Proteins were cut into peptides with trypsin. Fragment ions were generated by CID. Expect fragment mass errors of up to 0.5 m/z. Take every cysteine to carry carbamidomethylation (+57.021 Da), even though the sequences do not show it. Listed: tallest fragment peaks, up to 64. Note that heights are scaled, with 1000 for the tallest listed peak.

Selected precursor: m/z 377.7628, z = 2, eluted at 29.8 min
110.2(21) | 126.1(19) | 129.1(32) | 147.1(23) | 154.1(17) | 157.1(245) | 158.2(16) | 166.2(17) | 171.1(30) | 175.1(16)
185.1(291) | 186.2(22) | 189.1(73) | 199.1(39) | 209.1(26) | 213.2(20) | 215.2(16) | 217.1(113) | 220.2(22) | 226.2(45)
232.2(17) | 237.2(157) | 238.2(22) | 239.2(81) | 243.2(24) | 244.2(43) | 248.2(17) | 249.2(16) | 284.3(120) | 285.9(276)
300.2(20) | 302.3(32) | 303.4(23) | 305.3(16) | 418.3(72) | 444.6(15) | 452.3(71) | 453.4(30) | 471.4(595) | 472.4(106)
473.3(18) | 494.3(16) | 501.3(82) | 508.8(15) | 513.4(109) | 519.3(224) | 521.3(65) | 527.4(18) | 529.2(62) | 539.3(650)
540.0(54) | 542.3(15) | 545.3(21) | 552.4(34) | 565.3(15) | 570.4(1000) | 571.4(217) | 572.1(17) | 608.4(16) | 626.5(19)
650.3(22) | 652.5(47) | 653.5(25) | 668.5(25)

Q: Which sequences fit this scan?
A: ALVVKPK (highly likely)

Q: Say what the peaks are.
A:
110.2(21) [?] | 126.1(19) [?] | 129.1(32) [y1-H2O] | 147.1(23) [y1] | 154.1(17) [?] | 157.1(245) [a2] | 158.2(16) [?] | 166.2(17) [?] | 171.1(30) [?] | 175.1(16) [?]
185.1(291) [b2] | 186.2(22) [?] | 189.1(73) [?] | 199.1(39) [?] | 209.1(26) [?] | 213.2(20) [?] | 215.2(16) [?] | 217.1(113) [?] | 220.2(22) [?] | 226.2(45) [y2-H2O]
232.2(17) [?] | 237.2(157) [?] | 238.2(22) [?] | 239.2(81) [?] | 243.2(24) [?] | 244.2(43) [y2] | 248.2(17) [?] | 249.2(16) [?] | 284.3(120) [b3] | 285.9(276) [y5 2+]
300.2(20) [?] | 302.3(32) [?] | 303.4(23) [?] | 305.3(16) [?] | 418.3(72) [?] | 444.6(15) [?] | 452.3(71) [?] | 453.4(30) [?] | 471.4(595) [y4] | 472.4(106) [y4 iso1]
473.3(18) [?] | 494.3(16) [?] | 501.3(82) [?] | 508.8(15) [?] | 513.4(109) [?] | 519.3(224) [?] | 521.3(65) [?] | 527.4(18) [?] | 529.2(62) [?] | 539.3(650) [?]
540.0(54) [?] | 542.3(15) [?] | 545.3(21) [?] | 552.4(34) [y5-H2O] | 565.3(15) [?] | 570.4(1000) [y5] | 571.4(217) [y5 iso1] | 572.1(17) [?] | 608.4(16) [?] | 626.5(19) [?]
650.3(22) [?] | 652.5(47) [?] | 653.5(25) [?] | 668.5(25) [?]

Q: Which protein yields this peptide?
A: ABC transporter ATP-binding protein (AZI87_08575, A0A162GYP0, Bdellovibrio bacteriovorus), residues 154 to 160 (not unique: other genes encoding it, 2).